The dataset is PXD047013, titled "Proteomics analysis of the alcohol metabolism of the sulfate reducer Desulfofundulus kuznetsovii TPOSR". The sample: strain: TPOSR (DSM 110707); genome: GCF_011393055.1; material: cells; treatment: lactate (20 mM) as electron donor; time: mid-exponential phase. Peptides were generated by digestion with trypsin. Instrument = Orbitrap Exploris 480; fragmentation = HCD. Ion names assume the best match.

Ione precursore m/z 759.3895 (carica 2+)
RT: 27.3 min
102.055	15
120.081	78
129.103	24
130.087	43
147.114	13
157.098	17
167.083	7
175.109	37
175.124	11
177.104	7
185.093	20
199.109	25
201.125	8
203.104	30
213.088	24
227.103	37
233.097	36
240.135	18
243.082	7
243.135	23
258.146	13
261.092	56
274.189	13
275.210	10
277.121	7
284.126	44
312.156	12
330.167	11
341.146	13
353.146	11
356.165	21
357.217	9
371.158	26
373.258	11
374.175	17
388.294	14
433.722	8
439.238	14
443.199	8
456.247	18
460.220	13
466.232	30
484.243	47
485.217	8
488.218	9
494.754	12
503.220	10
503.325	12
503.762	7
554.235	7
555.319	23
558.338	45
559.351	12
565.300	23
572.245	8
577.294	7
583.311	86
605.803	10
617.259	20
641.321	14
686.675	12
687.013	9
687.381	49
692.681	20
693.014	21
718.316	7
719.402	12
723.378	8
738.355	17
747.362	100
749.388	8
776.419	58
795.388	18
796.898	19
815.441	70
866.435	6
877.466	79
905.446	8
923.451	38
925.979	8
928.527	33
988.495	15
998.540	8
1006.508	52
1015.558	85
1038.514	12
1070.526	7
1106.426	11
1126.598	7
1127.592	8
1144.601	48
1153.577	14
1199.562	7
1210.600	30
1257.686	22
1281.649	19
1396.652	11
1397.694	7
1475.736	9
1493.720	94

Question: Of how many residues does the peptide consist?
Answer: 13 amino acid residues.

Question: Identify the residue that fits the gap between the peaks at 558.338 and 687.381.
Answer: A gap of 129.043 fits glutamate (E), residue mass 129.043.

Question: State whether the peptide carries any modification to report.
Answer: No.

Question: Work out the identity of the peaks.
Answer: 274.189 -> y2 +VR, 373.258 -> y3 +V, 558.338 -> y5 +GQ, 687.381 -> y6 +E, 815.441 -> y7 +Q, 928.527 -> y8 +L, 1015.558 -> y9 +S, 1144.601 -> y10 +E, 1257.686 -> y11 +L, 261.092 -> b2 +EM, 374.175 -> b3 +L, 503.220 -> b4 +E, 998.540 -> y9-NH3, 1126.598 -> y10-H2O, 243.082 -> b2-H2O, 356.165 -> b3-H2O, 572.245 -> b5-H2O, 102.055 -> a1, 233.097 -> a2, 312.156 -> LES-H2O internal, 330.167 -> LES internal, 1127.592 -> y10-H2O iso1

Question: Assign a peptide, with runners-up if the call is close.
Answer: EMLESLQEGQVVR - secure

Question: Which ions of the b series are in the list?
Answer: b2, b3 and b4.